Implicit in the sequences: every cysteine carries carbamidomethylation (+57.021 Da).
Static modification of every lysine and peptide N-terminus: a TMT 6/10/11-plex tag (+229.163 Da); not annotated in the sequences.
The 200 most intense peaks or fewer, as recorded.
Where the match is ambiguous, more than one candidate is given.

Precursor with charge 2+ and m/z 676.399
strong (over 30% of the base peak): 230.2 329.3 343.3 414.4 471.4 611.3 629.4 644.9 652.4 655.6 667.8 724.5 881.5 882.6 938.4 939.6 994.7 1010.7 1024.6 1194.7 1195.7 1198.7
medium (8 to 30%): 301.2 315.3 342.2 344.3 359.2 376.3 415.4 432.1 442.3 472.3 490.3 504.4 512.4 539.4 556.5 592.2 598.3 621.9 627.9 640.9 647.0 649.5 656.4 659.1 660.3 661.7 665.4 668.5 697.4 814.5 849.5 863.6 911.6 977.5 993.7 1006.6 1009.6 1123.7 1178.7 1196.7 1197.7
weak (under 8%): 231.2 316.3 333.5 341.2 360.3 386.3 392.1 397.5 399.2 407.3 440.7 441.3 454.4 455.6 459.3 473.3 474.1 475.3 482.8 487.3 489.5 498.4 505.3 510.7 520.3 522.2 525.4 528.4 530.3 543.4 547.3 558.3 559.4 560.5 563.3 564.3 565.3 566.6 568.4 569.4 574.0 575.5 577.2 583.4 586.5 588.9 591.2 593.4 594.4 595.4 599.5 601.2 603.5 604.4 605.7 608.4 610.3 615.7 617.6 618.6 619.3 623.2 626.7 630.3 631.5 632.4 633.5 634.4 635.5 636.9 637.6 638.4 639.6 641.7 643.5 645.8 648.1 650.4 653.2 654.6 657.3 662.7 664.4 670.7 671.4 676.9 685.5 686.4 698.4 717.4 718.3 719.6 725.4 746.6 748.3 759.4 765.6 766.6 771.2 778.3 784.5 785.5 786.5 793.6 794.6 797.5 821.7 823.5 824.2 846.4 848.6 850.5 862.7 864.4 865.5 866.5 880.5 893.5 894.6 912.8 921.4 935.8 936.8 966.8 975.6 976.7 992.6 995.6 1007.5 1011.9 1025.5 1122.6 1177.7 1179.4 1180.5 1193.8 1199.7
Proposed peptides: {"LAGPPQSLPSR": 0.99}
Chemical formula: C57[13C]4H103N16[15N]O17
Explained intensity: 17%
Bond coverage: 9 of 10
Protein match: TATA box-binding protein-associated factor RNA polymerase I subunit C (TAF1C, Q15572)
Protein's organism: Homo sapiens
Measured neutral mass: 1350.783 Da
Residues the ladder does not order: P9-S10
Peak identities: 315.3 a1, 342.2 y3-NH3, 343.3 b1, 359.2 y3, 360.3 y3 isotope, 386.3 a2, 414.4 b2, 415.4 b2 isotope, 471.4 b3, 472.3 y4, 473.3 y4 isotope, 559.4 y5, 560.5 y5 isotope, 568.4 b4, 665.4 b5, 784.5 y7, 863.6 b7-NH3, 880.5 b7, 881.5 y8, 938.4 y9, 975.6 b8-H2O, 993.7 b8, 1009.6 y10, 1177.7 b10

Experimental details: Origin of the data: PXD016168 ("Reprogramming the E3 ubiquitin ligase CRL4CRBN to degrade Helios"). The sample is from Homo sapiens. Recorded for this sample: run type: fraction series; strain: Jurkat; material: cells; health: T-cell acute lymphoblastic leukemia cell line; time: 4 hours; tmt channels: vehicle (DMSO) x3, ALV1 1 µM, ALV2 1 µM; fraction: 16. Enzyme used for proteolysis: trypsin. Instrument and fragmentation method: Orbitrap Fusion Lumos, CID. The fragment scans are low resolution (about ±0.5 m/z).